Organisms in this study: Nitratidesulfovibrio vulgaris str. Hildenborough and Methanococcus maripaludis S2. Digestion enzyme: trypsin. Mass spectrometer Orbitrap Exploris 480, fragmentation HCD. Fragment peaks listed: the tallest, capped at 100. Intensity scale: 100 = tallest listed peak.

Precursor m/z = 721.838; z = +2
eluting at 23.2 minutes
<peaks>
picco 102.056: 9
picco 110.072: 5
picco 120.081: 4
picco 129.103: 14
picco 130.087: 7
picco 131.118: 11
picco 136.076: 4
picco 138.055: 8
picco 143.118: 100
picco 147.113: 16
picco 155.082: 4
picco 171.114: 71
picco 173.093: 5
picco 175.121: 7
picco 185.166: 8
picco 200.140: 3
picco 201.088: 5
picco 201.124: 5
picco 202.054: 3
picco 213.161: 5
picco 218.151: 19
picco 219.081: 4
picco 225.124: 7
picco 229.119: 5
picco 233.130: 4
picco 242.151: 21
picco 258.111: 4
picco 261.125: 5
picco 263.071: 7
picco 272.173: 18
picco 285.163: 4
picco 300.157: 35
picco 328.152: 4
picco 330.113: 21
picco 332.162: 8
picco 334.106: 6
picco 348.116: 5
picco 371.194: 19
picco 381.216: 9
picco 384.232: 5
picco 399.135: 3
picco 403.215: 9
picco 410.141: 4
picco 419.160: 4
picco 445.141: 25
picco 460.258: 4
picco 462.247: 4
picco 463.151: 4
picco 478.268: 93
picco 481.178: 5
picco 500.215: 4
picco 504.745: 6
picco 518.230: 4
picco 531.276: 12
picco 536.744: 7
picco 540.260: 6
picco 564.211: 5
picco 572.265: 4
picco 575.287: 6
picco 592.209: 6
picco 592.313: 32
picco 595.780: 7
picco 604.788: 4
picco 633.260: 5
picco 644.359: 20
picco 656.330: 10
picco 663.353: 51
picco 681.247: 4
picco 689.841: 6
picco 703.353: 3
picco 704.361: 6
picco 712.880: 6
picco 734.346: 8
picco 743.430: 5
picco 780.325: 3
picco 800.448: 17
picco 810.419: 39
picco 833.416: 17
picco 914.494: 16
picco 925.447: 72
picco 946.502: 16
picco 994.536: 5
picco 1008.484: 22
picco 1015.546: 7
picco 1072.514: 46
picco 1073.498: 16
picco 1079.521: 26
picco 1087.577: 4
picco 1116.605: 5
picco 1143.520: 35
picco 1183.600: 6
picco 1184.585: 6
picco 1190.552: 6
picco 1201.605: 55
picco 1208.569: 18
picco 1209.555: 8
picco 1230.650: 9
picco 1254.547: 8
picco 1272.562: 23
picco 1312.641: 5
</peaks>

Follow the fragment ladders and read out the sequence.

A neutral mass of 1441.661 Da follows from the precursor at m/z 721.838 with charge 2+.

y-ion series, C-terminus onward, starting at 19.018 (water plus a proton):
y1 147.113: +128.095 = K
y2 218.151: +71.038 = A
y3 381.216: +163.065 = Y
y4 478.268: +97.052 = P
y5 592.313: +114.045 = N
y6 663.353: +71.040 = A
y7 810.419: +147.066 = F
y8 925.447: +115.028 = D
y10 1143.520: +218.073 = possibly A + M(+15.99), or M + S
y11 1272.562: +129.042 = E
Subtracting the last y ion from MH+: 170.11 = possibly A + V, or G + L/I

b ladder from the N-terminus, baseline proton = 1.007:
b2 171.114: +170.107 = possibly A + V, or G + L/I
b3 300.157: +129.043 = E
b4 371.194: +71.037 = A
b5 518.230: +147.036 = M(+15.99)
b6 633.260: +115.030 = D
b7 780.325: +147.065 = F

Partial sequence: [170.107]EAM(+15.99)DFANPYAK.

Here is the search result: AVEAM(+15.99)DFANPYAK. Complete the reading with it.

170.107 = AV (calculated 170.106)
Calculated mass 1441.655 Da; observed 1441.661 Da.

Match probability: 0.99
Fragment annotation: 147.113 = y1, 218.151 = y2, 381.216 = y3, 478.268 = y4, 592.313 = y5, 663.353 = y6, 810.419 = y7, 925.447 = y8, 536.744 = y9 2+, 1143.520 = y10, 572.265 = y10 2+, 1272.562 = y11, 171.114 = b2, 300.157 = b3, 371.194 = b4, 518.230 = b5, 633.260 = b6, 780.325 = b7, 129.103 = y1-H2O, 130.087 = y1-NH3, 200.140 = y2-H2O, 201.124 = y2-NH3, 460.258 = y4-H2O, 575.287 = y5-NH3, 1008.484 = y9-CH4SO, 504.745 = y9-CH4SO 2+, 1079.521 = y10-CH4SO, 540.260 = y10-CH4SO 2+, 1208.569 = y11-CH4SO, 1254.547 = y11-H2O, 500.215 = b5-H2O, 143.118 = a2, 689.841 = precursor-CH4SO 2+, 173.093 = internal EA-CO, 201.088 = internal EA, 219.081 = internal AM(+15.99), 229.119 = internal VE, 233.130 = internal PY-CO, 261.125 = internal PY, 263.071 = internal M(+15.99)D, 332.162 = internal PYA, 334.106 = internal AM(+15.99)D, 410.141 = internal M(+15.99)DF, 463.151 = internal EAM(+15.99)D, 481.178 = internal AM(+15.99)DF, 102.056 = E immonium, 120.081 = F immonium, 136.076 = Y immonium